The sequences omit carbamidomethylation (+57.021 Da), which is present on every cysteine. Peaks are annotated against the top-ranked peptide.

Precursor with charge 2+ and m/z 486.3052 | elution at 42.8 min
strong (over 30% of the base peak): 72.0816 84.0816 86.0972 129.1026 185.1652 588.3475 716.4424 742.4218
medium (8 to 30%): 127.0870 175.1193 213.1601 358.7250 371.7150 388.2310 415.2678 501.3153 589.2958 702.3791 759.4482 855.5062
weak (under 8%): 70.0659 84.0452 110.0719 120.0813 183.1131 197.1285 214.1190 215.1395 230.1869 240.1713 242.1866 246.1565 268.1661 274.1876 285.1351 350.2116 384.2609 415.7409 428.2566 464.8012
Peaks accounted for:
175.1193,y1 +R
246.1565,y2 +A
588.3475,y5 +QIT
384.2609,b4
268.1661,b3-NH3
72.0816,immonium V
84.0452,immonium Q-NH3
84.0816,immonium K-NH3
86.0972,immonium L/I
Possible peptides: {"KGVVQITAR": "good"}
PTMs: none
Share of listed intensity explained: 42%
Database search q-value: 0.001
Observed mass: 970.596 Da

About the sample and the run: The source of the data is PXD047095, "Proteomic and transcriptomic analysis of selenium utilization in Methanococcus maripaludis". This one is from Methanococcus maripaludis. Sample details: strain: JJ (DSM 2067); genome: CP026606; material: cells; medium: McSe medium. Proteolysis: trypsin. Acquisition: HCD on Q Exactive.